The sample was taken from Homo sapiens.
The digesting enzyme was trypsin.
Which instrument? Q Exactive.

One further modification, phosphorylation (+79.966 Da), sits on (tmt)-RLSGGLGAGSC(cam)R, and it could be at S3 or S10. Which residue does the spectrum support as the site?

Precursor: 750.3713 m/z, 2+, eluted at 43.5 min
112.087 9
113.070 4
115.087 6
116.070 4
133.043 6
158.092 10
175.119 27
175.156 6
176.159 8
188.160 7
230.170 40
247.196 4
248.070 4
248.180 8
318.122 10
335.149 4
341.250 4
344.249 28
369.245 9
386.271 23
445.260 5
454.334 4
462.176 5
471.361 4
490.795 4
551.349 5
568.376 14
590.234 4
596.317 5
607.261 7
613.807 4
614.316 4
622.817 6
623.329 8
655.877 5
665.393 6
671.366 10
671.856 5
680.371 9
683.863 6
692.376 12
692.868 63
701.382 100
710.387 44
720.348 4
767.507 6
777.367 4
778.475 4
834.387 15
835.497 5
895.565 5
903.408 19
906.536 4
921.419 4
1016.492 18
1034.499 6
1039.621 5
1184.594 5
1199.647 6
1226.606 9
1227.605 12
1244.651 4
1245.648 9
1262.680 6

The signal assigned to y6 at 607.261, y8 at 777.367 and y9 at 834.387 is compatible with S3 and not with S10. S3 is the modified position, so the peptide reads (tmt)-RLS(ph)GGLGAGSC(cam)R.

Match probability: 99%
Fragment annotation:
- 175.12: y1
- 335.15: y2
- 607.26: y6
- 720.35: y7
- 777.37: y8
- 834.39: y9
- 386.27: b1
- 158.09: y1-NH3
- 318.12: y2-NH3
- 462.18: y4-NH3
- 590.23: y6-NH3
- 903.41: y10-H3PO4
- 1016.49: y11-H3PO4
- 568.38: b3-H3PO4
- 490.80: b9-H3PO4²⁺
- 471.36: a2
- 701.38: precursor-H3PO4²⁺
- 112.09: imm. R-NH3
- 133.04: imm. C(cam)
- 230.17: intact tag